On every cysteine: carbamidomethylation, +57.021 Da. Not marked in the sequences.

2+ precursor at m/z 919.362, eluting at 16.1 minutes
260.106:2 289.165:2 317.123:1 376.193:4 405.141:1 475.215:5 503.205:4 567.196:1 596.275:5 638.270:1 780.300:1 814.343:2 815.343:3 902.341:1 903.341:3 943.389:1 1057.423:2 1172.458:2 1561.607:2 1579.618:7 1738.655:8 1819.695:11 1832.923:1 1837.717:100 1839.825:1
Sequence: VCGWYDNEW[Dioxidation]GYSNR
Estimated probability: 0.90
Calculated monoisotopic mass: 1836.7162 Da; Share of listed intensity explained: 79%; Bond coverage: 11 of 13; Protein: Glyceraldehyde-3-phosphate dehydrogenase (Amuc_1417, B2UKW7); Residues: 308-321; Neutral mass: 1836.709 Da
Labelled peaks:
260.106 2 b2
289.165 2 y2
317.123 1 b3
376.193 4 y3
405.141 1 int(EW[Dioxidation]G)
475.215 5 ?
503.205 4 b4
567.196 1 ?
596.275 5 y5
638.270 1 ?
780.300 1 ?
814.343 2 y6
815.343 3 ?
902.341 1 ?
903.341 3 ?
943.389 1 y7
1057.423 2 y8
1172.458 2 y9
1561.607 2 y12-NH3
1579.618 7 ?
1738.655 8 y13
1819.695 11 ?
1832.923 1 ?
1837.717 100 parent
1839.825 1 ?

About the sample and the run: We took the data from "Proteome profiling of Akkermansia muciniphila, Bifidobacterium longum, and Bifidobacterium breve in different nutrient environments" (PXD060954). The origin of the sample is Akkermansia muciniphila ATCC BAA-835. Sample details: strain: ATCC BAA-835; treatment: monoculture; medium: BHI base medium; material: cell pellet; time: 24 h. The enzyme used for digestion was trypsin. Acquisition instrument: timsTOF Pro.